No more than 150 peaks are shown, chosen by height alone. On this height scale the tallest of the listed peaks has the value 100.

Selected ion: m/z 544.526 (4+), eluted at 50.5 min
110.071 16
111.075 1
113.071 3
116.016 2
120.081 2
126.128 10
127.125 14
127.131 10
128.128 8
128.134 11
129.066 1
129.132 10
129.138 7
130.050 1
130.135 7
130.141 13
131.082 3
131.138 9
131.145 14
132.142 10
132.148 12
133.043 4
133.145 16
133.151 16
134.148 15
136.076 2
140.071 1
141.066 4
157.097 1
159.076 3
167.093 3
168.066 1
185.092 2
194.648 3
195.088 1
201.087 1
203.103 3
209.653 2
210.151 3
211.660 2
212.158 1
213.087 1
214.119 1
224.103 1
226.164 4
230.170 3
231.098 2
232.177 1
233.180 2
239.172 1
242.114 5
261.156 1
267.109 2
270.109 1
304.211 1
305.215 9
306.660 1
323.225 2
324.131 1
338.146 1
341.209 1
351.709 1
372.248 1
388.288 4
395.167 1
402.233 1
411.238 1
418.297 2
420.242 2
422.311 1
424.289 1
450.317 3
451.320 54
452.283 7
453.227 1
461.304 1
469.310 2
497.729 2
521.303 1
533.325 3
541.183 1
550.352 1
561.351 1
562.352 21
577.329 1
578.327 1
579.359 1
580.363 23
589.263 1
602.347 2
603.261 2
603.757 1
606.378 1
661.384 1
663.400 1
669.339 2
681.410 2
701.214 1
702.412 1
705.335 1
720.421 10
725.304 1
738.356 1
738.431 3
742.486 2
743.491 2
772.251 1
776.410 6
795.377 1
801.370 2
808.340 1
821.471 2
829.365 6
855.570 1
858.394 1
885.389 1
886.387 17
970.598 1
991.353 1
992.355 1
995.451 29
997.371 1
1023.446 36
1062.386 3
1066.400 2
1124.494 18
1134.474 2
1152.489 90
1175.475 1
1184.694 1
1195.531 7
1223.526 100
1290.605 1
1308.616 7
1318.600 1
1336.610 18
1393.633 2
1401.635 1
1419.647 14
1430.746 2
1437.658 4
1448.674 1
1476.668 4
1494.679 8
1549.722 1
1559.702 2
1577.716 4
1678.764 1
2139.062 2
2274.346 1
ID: [+304.2071]-FC[+57.0215]GC[+57.0215]GHEALTGTEK[+304.2071]
Reliability: 0.99
Alternatives: -
Mods: a TMTpro tag on the N-terminus, carbamidomethylation on C2, carbamidomethylation on C4 and a TMTpro tag on K14
Formula: C80[13C]14H149N21[15N]4O29S2
Share of listed intensity explained: 86%
Cleavages seen: 12 of 13
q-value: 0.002
Precursor neutral mass: 2174.075 Da
Specificity: one end was not made by the enzyme
Residues the ladder does not order: C2-G3
Identified fragments:
110.071  imm H
111.075  imm H iso1
120.081  imm F
126.128  reporter
127.125  reporter
127.131  reporter
128.128  reporter
128.134  reporter
129.132  reporter
129.138  reporter
130.135  reporter
130.141  reporter
131.082  internal-TG-CO
131.138  reporter
131.145  reporter
132.142  reporter
132.148  reporter
133.043  imm C(cam)
133.145  reporter
133.151  reporter
134.148  reporter
141.066  internal-TG-H2O
159.076  internal-TG
167.093  internal-GH-CO
195.088  internal-GH
201.087  internal-EA
203.103  internal-TE-CO
213.087  internal-TE-H2O
226.164  y1 2+
231.098  internal-TE
267.109  internal-HE
305.215  cleaved tag
324.131  internal-GHE
338.146  internal-HEA
341.209  y3 2+
395.167  internal-GHEA
411.238  y5-H2O 2+
420.242  y5 2+
424.289  a1
451.320  y1
452.283  b1
562.352  y2-H2O
580.363  y2
603.261  b8-H2O 2+
603.757  b8-H2O 2+ iso1
663.400  y3-H2O
669.339  b3
681.410  y3
720.421  y4-H2O
738.431  y4
801.370  a4
821.471  y5-H2O
829.365  b4
858.394  a5
886.387  b5
995.451  a6
1023.446  b6
1124.494  a7
1134.474  b7-H2O
1152.489  b7
1195.531  a8
1223.526  b8
1308.616  a9
1318.600  b9-H2O
1336.610  b9
1419.647  b10-H2O
1437.658  b10
1476.668  b11-H2O
1494.679  b11
1577.716  b12-H2O

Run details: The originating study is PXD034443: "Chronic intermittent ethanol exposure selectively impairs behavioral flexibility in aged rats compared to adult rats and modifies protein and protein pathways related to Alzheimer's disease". The analysed material came from Rattus norvegicus. The proteins had been digested by trypsin. Instrument | Q Exactive HF.